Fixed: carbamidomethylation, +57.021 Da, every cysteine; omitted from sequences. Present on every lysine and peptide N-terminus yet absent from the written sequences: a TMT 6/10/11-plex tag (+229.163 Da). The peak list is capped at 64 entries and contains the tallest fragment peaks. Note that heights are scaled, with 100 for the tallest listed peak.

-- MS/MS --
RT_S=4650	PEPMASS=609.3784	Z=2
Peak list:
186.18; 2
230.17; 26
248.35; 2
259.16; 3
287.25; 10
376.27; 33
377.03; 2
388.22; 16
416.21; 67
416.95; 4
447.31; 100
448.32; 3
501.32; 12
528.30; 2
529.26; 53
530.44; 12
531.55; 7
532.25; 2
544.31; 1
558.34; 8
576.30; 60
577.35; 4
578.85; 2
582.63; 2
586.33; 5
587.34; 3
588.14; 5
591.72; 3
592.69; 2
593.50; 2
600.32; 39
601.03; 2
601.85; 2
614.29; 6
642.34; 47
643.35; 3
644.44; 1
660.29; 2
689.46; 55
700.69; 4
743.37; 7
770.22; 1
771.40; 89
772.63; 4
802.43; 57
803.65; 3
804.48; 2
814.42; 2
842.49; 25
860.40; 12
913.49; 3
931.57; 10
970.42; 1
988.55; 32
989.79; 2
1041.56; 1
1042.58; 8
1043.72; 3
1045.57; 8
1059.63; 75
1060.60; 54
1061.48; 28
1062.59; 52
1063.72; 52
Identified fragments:
376.27 y1
447.31 y2
576.30 y3
689.46 y4
802.43 y5
931.57 y6
287.25 b1
416.21 b2
529.26 b3
642.34 b4
771.40 b5
842.49 b6
558.34 y3-H2O
913.49 y6-H2O
259.16 a1
388.22 a2
501.32 a3
614.29 a4
743.37 a5
600.32 precursor-H2O++
448.32 y2 isotope
530.44 b3 isotope
577.35 y3 isotope
643.35 b4 isotope
Leading candidate: GELLEAK
Posterior probability: 99%
Other contenders: none in contention
PTMs: only the fixed ones
Calculated mass: 1216.7433 Da
Precursor error: -0.9 ppm
Bond coverage: 6 of 6
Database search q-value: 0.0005
From protein: RhoGEF domain (PAPYR_6273, A0ABQ8UHZ3)
Position in protein: 189-195

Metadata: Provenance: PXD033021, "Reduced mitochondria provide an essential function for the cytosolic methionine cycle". Taxon: Paratrimastix pyriformis. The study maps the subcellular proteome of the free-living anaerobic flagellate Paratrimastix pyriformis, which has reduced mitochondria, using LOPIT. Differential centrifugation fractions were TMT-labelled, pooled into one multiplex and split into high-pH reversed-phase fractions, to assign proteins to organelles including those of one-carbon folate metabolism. The protein sample was treated with trypsin for digestion. MS instrument: Orbitrap Fusion | fragmentation: CID. Fragment m/z values are accurate only to about 0.5.